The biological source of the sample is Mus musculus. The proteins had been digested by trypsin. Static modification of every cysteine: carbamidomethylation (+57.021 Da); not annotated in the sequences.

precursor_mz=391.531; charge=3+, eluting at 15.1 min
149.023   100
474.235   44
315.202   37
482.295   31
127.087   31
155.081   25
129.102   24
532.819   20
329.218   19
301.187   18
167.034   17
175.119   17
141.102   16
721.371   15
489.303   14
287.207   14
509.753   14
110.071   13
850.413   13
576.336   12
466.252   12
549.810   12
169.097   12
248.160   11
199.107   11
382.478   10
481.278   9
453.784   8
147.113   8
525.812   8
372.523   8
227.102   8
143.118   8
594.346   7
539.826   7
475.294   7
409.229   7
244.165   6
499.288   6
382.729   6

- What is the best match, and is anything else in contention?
  GPAPESEKETK
How sure: confident

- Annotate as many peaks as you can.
  - 127.09: a2
- 129.10: y1-18
- 147.11: y1
- 155.08: b2
- 248.16: y2
- 372.52: y10^3+
- 474.24: y8^2+
- 509.75: y9^2+
- 721.37: y6
- 850.41: y7